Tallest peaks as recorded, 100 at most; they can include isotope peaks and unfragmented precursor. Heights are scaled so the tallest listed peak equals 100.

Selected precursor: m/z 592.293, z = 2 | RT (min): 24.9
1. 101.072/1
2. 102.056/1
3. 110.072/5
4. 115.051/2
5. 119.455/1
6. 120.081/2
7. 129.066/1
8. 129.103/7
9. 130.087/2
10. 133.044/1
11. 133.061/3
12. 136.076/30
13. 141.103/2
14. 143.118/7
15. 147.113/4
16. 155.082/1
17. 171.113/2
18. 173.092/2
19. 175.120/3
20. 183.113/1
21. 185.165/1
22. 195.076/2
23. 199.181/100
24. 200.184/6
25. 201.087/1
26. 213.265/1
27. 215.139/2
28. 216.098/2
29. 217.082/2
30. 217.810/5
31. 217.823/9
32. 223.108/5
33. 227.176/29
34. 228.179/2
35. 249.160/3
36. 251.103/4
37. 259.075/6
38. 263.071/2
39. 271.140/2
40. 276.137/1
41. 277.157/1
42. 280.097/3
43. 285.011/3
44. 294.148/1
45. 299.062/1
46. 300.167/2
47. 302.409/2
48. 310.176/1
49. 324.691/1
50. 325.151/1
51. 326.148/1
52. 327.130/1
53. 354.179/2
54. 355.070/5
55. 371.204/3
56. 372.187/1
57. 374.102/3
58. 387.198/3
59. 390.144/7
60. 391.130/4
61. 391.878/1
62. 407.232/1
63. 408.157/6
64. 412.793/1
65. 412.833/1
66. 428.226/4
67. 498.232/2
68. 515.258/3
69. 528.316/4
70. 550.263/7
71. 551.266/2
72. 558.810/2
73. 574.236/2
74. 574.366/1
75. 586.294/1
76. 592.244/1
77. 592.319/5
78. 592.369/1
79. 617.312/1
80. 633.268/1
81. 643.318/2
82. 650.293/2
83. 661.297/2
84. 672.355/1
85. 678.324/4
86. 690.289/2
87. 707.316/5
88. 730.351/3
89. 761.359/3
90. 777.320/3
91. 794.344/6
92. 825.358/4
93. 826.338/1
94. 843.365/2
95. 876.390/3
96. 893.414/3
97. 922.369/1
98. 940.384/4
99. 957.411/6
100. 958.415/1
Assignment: LIYSGK(gg)QM(ox)N, probability 0.99
Mods: a diglycine remnant of ubiquitin on K6 and oxidation on M8; Explained intensity: 65%; Backbone bonds with an ion: 7 of 8; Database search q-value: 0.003; Protein match: Ubiquitin-like protein NEDD8 (NEDD8, Q15843); Organism: Homo sapiens; Neutral mass: 1182.571 Da; Termini: one end was not made by the enzyme; Stretches of unproven order: none
Ion assignments: imm Q 101.072; y1-H2O 115.051; y1 133.061; imm Y 136.076; a2 199.181; a2 M+1 200.184; y2-CH4SO 216.098; internal-YS-CO 223.108; b2 227.176; b2 M+1 228.179; internal-IY-CO 249.160; internal-YS 251.103; y2-NH3 263.071; internal-IY 277.157; y2 280.097; internal-GK(gg) 300.167; internal-K(gg)Q 371.204; internal-SGK(gg) 387.198; y3-H2O 390.144; y3-NH3 391.130; y3 408.157; internal-GK(gg)Q 428.226; internal-SGK(gg)Q 515.258; internal-YSGK(gg) 550.263; internal-YSGK(gg) M+1 551.266; y4-CH4SO 586.294; y4-NH3 633.268; y5-CH4SO 643.318; y4 650.293; y5-NH3 690.289; y5 707.316; y6-CH4SO 730.351; y6-NH3 777.320; y6 794.344; y7-CH4SO 893.414; y7-NH3 940.384; y7 957.411; y7 M+1 958.415

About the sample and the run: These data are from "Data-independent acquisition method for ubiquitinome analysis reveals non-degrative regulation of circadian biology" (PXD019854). The material is from Homo sapiens. Conditions of this sample: strain: U2OS; material: cells; treatment: MG132 (proteasome inhibitor); dose: 10 µM; time: 4 h; medium: DMEM with 10% fetal bovine serum; extract: diGly (K-ε-GG) antibody enrichment; fraction: pool P2. Digestion: trypsin. Fragment spectra were generated by HCD and measured on Q Exactive.